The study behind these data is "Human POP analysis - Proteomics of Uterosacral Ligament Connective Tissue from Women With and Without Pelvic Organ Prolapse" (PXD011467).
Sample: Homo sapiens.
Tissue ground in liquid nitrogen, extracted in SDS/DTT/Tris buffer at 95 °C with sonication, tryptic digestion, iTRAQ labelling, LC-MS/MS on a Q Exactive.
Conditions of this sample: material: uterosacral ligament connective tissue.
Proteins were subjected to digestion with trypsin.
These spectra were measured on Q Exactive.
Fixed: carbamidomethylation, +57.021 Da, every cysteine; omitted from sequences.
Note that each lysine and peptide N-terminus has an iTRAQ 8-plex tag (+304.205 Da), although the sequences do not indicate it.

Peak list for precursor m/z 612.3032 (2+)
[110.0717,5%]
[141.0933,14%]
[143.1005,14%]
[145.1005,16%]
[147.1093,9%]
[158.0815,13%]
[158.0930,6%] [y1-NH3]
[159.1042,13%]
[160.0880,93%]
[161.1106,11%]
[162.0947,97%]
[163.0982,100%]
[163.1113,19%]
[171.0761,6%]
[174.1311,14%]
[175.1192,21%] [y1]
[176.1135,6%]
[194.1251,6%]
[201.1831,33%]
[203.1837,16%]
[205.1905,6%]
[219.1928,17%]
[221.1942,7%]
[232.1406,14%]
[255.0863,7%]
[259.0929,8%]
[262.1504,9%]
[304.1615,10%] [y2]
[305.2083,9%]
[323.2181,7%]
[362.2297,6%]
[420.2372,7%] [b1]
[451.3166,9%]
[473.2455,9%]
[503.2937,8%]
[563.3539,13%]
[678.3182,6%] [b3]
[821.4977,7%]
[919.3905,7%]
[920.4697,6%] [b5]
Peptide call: DEELEER
Estimated confidence: fairly high, 90%
Calculated mass: 1222.5984 Da | Matched intensity: 8% | Bonds covered: 4 of 6 | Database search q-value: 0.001 | Measured neutral mass: 1222.592 Da | Residues the ladder does not order: L4-E5